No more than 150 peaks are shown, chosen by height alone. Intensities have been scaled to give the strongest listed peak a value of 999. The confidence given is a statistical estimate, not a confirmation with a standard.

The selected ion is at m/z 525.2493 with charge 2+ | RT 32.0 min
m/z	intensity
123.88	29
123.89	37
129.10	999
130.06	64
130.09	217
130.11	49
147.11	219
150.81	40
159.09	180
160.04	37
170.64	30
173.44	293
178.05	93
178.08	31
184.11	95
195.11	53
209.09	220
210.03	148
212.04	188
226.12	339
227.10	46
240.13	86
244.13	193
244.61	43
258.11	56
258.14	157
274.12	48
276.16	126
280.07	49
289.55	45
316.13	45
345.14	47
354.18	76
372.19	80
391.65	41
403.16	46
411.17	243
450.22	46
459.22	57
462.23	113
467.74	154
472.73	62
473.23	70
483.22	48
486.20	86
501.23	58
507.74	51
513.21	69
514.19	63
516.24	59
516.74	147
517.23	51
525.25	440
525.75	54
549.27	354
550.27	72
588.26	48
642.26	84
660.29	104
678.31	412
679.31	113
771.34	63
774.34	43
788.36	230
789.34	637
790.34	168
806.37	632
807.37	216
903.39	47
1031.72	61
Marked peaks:
147.11,y(1)
276.16,y(2)
462.23,y(3)
549.27,y(4)
678.31,y(5)
806.37,y(6)
467.74,y(7)++
244.13,b(2)
372.19,b(3)
501.23,b(4)
588.26,b(5)
774.34,b(6)
903.39,b(7)
129.10,y(1)-H2O
130.09,y(1)-NH3
258.14,y(2)-H2O
788.36,y(6)-H2O
789.34,y(6)-NH3
459.22,y(7)-NH3++
226.12,b(2)-H2O
227.10,b(2)-NH3
354.18,b(3)-H2O
483.22,b(4)-H2O
516.24,p-H2O++
516.74,p-NH3++
258.11,int QE
274.12,int SW
316.13,int WE
345.14,int QES
403.16,int ESW
159.09,imm W
130.11,y(1)-H2O isotope
550.27,y(4) isotope
679.31,y(5) isotope
790.34,y(6)-NH3 isotope
807.37,y(6) isotope
Top hit: DKQESWEK - 0.99
Mods: none
Chemical formula: C45H68N12O17
Calculated mass: 1048.4825 Da
Precursor error: +1.4 ppm
Share of listed intensity explained: 67%
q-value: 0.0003
Protein's organism: Mus musculus
Precursor neutral mass: 1048.484 Da

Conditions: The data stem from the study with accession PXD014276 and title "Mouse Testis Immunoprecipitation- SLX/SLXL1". Species sampled: Mus musculus. Immunoprecipitation of SLX/SLXL1 from mouse testis lysate followed by mass spectrometry. Testes from wild type, Slx knockout, Slxl1 knockout and double knockout males were compared to identify interacting proteins. The sample: material: testis lysate; treatment: SLX/SLXL1 antibody immunoprecipitation. The proteins underwent trypsin digestion. How were the ions fragmented? By HCD.